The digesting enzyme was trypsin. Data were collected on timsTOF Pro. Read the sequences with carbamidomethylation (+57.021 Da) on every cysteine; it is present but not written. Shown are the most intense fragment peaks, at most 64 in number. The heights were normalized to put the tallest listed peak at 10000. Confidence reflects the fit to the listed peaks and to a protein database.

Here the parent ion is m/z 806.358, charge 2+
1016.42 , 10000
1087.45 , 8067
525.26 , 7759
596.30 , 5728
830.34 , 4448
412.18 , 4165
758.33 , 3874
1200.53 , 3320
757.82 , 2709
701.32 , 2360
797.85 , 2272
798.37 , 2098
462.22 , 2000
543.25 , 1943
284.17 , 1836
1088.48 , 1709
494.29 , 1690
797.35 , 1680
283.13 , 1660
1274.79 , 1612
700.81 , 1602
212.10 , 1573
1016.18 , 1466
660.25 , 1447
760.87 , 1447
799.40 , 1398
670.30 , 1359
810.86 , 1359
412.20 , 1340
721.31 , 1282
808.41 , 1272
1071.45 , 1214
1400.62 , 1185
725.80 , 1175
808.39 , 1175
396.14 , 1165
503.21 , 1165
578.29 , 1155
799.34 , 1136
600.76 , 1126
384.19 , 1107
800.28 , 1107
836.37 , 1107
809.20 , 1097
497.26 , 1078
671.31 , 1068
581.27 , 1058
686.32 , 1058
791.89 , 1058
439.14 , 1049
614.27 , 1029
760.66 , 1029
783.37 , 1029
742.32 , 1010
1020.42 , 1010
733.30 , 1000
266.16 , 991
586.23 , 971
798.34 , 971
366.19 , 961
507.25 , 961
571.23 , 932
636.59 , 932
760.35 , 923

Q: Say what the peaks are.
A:
mz,ion
212.10,b2
284.17,y2
412.18,b4
507.25,b5-H2O
525.26,b5
578.29,b6-H2O
596.30,b6
670.30,y5
700.81,y11++
701.32,y11++ iso1
733.30,b12++
757.82,y12++
797.35,precursor-H2O++
797.85,precursor-NH3++
830.34,y6
1016.42,y7
1087.45,y8
1200.53,y9
1400.62,y11

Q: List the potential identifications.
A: PNAELAWCQEEHK
Confidence: 99%

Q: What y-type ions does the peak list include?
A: y2, y5, y6, y7, y8, y9, y11 and y12.

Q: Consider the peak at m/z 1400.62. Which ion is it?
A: m/z 1400.62 represents y11, namely the last 11 residues (AELAWCQEEHK), charge 1+.